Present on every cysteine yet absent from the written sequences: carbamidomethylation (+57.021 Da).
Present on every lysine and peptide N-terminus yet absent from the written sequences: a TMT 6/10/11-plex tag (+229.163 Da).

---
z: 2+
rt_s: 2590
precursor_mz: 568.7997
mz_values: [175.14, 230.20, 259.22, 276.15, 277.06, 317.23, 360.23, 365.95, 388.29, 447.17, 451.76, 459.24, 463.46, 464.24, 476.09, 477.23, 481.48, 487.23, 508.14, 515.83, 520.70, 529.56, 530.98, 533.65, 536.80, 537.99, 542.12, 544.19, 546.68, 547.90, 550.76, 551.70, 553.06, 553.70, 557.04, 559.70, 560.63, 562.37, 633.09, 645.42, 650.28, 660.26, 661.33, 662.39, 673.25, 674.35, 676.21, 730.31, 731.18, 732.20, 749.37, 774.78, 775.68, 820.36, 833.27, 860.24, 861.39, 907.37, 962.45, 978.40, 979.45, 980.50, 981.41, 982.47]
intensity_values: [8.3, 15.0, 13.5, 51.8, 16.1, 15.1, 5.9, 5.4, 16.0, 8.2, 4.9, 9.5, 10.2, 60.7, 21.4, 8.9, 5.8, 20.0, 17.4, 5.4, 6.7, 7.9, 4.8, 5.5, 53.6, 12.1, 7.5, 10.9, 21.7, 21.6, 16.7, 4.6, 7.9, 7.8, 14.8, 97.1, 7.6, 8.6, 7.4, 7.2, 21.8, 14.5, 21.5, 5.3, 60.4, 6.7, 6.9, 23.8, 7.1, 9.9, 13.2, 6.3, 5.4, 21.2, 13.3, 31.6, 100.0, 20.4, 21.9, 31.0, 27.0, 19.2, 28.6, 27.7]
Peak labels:
| m/z | ion |
|---|---|
| 175.14 | y1 +R |
| 276.15 | y2 +T |
| 464.24 | y4 +GM |
| 650.28 | y6 +GE |
| 749.37 | y7 +V |
| 820.36 | y8 +A |
| 317.23 | b1 +S |
| 388.29 | b2 +A |
| 487.23 | b3 +V |
| 544.19 | b4 +G |
| 673.25 | b5 +E |
| 730.31 | b6 +G |
| 861.39 | b7 +M |
| 962.45 | b8 +T |
| 447.17 | y4-NH3 |
| 360.23 | a2 |
| 459.24 | a3 |
| 645.42 | a5 |
| 559.70 | p-H2O++ |
| 674.35 | b5 13C |
| 731.18 | b6 13C |
ID: SAVGEGMTR - high
Calculated monoisotopic mass: 1135.5858 Da
Order not shown by the fragments: none

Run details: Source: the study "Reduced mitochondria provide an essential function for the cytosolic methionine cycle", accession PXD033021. Sample: Paratrimastix pyriformis. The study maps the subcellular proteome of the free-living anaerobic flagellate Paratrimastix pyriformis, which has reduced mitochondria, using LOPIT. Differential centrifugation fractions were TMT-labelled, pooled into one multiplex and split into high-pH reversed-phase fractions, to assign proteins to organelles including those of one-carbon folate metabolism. Sample details: material: cells; tmt channels: differential centrifugation subcellular fractions (LOPIT). Digestion protease: trypsin. Which instrument and fragmentation? Orbitrap Fusion and CID. Fragment m/z values are accurate only to about 0.5.